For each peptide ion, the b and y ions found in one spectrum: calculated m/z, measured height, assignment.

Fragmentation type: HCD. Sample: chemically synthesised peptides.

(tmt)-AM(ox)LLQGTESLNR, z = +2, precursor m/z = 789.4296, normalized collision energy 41
175.119 85 y1
289.162 15 y2
301.207 100 b1
402.246 15 y3
448.243 26 b2
489.278 78 y4
561.327 27 b3
618.321 19 y5
674.411 18 b4
719.368 9 y6
776.390 33 y7
802.469 8 b5
859.491 4 b6
904.448 26 y8
960.539 2 b7
1017.532 31 y9
1089.581 2 b8
1130.616 24 y10
1176.613 1 b9
1403.740 1 b11

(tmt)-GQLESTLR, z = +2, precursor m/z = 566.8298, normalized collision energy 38
175.119 100 y1
287.192 13 b1
288.203 8 y2
389.251 4 y3
415.250 38 b2
476.283 36 y4
528.334 36 b3
605.325 8 y5
657.377 45 b4
718.409 9 y6
744.409 28 b5
845.457 31 b6
846.468 16 y7
958.541 13 b7

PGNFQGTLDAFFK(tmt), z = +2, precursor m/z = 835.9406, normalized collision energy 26
269.124 28 b3
376.276 100 y1
416.193 27 b4
523.344 49 y2
544.251 43 b5
670.413 36 y3
741.450 60 y4
758.904 17 y11^2+
815.405 11 b8
856.477 72 y5
930.432 30 b9
969.561 36 y6
1070.608 26 y7
1127.630 99 y8
1255.688 18 y9
1402.757 15 y10
1516.800 14 y11

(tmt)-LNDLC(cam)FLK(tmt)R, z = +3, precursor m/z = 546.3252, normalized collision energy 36
175.119 27 y1
266.692 2 y2^2+
323.234 2 y3^2+
343.254 8 b1
396.768 5 y4^2+
457.297 7 b2
476.784 3 y5^2+
533.326 100 y6^2+
572.324 79 b3
590.839 4 y7^2+
645.461 2 y3
647.861 15 y8^2+
685.408 18 b4
731.928 22 b8^2+
792.529 3 y4
845.439 11 b5
952.560 3 y5
992.507 5 b6
1105.591 2 b7

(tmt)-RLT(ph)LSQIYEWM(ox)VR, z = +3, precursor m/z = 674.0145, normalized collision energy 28
175.119 28 y1
193.639 8 b1^2+
250.181 7 b2^2+
274.187 8 y2
340.688 73 b3^2+
397.230 15 b4^2+
421.223 9 y3
440.746 67 b5^2+
450.208 12 y6^2+
504.776 85 b6^2+
561.318 100 b7^2+
607.302 43 y4
642.849 36 b8^2+
707.371 57 b9^2+
736.345 35 y5
873.928 12 b11^2+
899.408 90 y6
1012.492 37 y7
1140.551 30 y8
1227.583 28 y9
1340.667 16 y10

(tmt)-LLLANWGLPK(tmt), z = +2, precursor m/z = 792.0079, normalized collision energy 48
343.254 100 b1
376.276 22 y1
456.338 69 b2
473.328 59 y2
569.422 32 b3
586.413 2 y3
640.460 18 b4
643.434 4 y4
754.502 15 b5
829.513 2 y5
940.582 2 b6
997.603 3 b7

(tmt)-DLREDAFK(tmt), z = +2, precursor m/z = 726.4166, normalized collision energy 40
345.197 17 b1
376.276 20 y1
429.730 3 b5^2+
458.281 5 b2
497.780 3 y6^2+
523.344 10 y2
554.322 100 y7^2+
594.381 31 y3
614.382 6 b3
709.408 11 y4
743.425 3 b4
838.451 12 y5
858.452 26 b5
929.489 2 b6
994.552 1 y6
1076.557 4 b7
1107.636 7 y7